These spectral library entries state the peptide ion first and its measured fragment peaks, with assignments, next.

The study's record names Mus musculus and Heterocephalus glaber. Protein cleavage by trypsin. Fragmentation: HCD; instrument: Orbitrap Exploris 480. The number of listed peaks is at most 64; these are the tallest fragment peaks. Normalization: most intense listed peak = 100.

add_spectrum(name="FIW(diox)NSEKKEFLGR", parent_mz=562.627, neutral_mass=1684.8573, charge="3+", mz=[110.071, 120.081, 129.102, 130.087, 136.076, 147.113, 155.082, 173.092, 175.072, 175.119, 187.072, 201.087, 203.067, 210.026, 225.099, 226.156, 227.933, 227.965, 232.140, 233.165, 242.078, 244.166, 301.129, 315.202, 389.131, 393.219, 402.236, 492.295, 501.299, 542.275, 547.299, 599.711, 604.330, 604.824, 616.267, 621.337, 623.325, 623.819, 643.221, 648.371, 680.299, 686.744, 700.741, 704.847, 712.230, 713.362, 748.835, 749.435, 757.278, 769.903, 774.275, 785.435, 800.806, 830.356, 858.318, 859.313, 877.518, 901.536, 923.380, 948.492, 1100.371, 1148.376, 1263.404, 1359.588], abundance=[77, 83, 33, 9, 25, 18, 33, 100, 20, 7, 7, 37, 10, 11, 9, 18, 24, 7, 8, 47, 10, 74, 14, 11, 9, 11, 18, 17, 15, 7, 8, 8, 14, 8, 9, 20, 7, 8, 13, 31, 7, 11, 14, 33, 9, 41, 16, 14, 7, 25, 11, 11, 9, 11, 9, 10, 12, 12, 8, 9, 7, 7, 11, 7], annotation=["", "imm(F)", "", "", "", "", "", "", "", "y1", "", "", "", "", "", "", "", "", "y2", "a2", "", "", "", "", "", "", "", "y4", "", "", "y9^2+", "", "y10^2+", "", "", "y5", "", "", "", "", "b5", "", "", "y11-NH3^2+", "", "y11^2+", "", "y6", "", "y12^2+", "", "", "", "", "", "", "y7", "", "", "", "", "", "", ""])
Est. probability: 90%

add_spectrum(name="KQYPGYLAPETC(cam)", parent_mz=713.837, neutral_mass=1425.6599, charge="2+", mz=[119.847, 129.102, 169.097, 179.049, 227.103, 227.939, 258.099, 262.087, 280.096, 298.141, 298.178, 318.146, 328.151, 391.125, 403.236, 420.223, 431.228, 432.214, 474.274, 488.182, 502.270, 506.193, 577.228, 594.306, 737.366, 738.357, 770.360, 850.449, 883.453, 904.447, 921.488, 921.688, 922.478, 996.518, 999.323, 1070.535], abundance=[7, 11, 9, 50, 21, 100, 7, 9, 62, 9, 8, 11, 24, 8, 8, 13, 14, 10, 10, 28, 19, 64, 10, 7, 12, 8, 9, 13, 10, 7, 39, 8, 14, 11, 7, 8], annotation=["", "", "internal AP", "y1", "internal PE", "", "", "y2-H2O", "y2", "internal APE", "", "internal YPG", "internal PET", "y3-H2O", "", "b3", "internal PGYL", "", "", "y4-H2O", "internal PGYLA", "y4", "y5", "", "b6", "", "", "b7", "", "b8-NH3", "b8", "", "", "", "", ""])
Est. probability: 99%

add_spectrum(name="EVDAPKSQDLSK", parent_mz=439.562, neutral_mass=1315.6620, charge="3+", mz=[129.102, 130.087, 130.552, 137.267, 141.103, 147.113, 155.119, 159.077, 169.097, 175.119, 183.113, 185.165, 201.123, 211.108, 213.160, 215.106, 226.155, 227.925, 227.957, 234.145, 287.933, 312.203, 317.841, 326.134, 331.128, 347.230, 347.721, 355.206, 382.204, 388.237, 403.225, 403.728, 437.346, 443.236, 443.749, 451.751, 462.251, 486.339, 487.269, 531.249, 535.780, 536.270, 544.783, 556.278, 595.253, 602.289, 623.399, 659.338, 660.319, 666.288, 669.371, 677.349, 694.442, 701.355, 709.399, 756.393, 765.362, 805.441, 879.324, 902.491, 903.508], abundance=[54, 11, 6, 5, 10, 14, 5, 11, 12, 8, 79, 70, 28, 22, 20, 5, 23, 16, 23, 18, 5, 8, 6, 23, 6, 21, 5, 10, 6, 9, 9, 11, 4, 7, 5, 96, 5, 11, 16, 14, 6, 9, 29, 8, 20, 81, 9, 7, 7, 100, 6, 55, 7, 8, 32, 6, 16, 29, 6, 13, 7], annotation=["y1-H2O", "y1-NH3", "", "", "", "y1", "", "", "", "", "", "", "a2", "b2-H2O", "", "", "", "", "", "y2", "", "", "", "b3-H2O", "", "y3", "", "", "", "", "y7^2+", "", "", "y8-NH3^2+", "", "y8^2+", "y4", "", "y9^2+", "", "y10-H2O^2+", "y10-NH3^2+", "y10^2+", "", "", "", "", "y6-H2O", "y6-NH3", "", "", "y6", "", "", "", "", "", "y7", "", "y8", ""])
Est. probability: 99%